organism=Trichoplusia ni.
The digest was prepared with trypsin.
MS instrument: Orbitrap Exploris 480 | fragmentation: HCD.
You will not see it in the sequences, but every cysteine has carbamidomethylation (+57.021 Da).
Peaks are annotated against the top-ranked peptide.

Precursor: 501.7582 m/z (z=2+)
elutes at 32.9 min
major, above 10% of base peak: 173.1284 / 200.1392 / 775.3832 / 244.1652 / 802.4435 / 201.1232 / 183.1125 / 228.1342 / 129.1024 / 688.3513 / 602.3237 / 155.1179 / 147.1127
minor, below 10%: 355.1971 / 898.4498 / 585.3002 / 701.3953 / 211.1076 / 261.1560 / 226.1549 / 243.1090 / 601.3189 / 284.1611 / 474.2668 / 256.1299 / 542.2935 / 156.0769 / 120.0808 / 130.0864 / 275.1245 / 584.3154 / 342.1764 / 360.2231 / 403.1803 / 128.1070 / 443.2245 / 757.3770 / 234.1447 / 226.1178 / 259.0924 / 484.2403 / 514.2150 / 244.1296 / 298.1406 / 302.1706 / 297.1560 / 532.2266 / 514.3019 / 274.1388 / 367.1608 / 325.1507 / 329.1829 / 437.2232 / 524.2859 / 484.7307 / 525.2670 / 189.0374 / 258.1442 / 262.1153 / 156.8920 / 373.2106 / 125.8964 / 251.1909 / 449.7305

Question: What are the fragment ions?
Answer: 147.11 = y1, 244.17 = y2, 373.21 = y3, 601.32 = y5, 688.35 = y6, 775.38 = y7, 228.13 = b2, 129.10 = y1-H2O, 130.09 = y1-NH3, 226.15 = y2-H2O, 355.20 = y3-H2O, 757.38 = y7-H2O, 211.11 = b2-NH3, 297.16 = b3-H2O, 298.14 = b3-NH3, 484.24 = b5-NH3, 200.14 = a2, 173.13 = int. LS-CO, 183.11 = int. LS-H2O, 201.12 = int. LS, 256.13 = int. SSV-H2O, 259.09 = int. EE, 274.14 = int. SSV, 403.18 = int. SSVE

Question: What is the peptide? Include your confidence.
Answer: {"NLSSVEEPK": "99%"}

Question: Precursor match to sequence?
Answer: m/z (calc) = 501.7587; error = -1.1 ppm.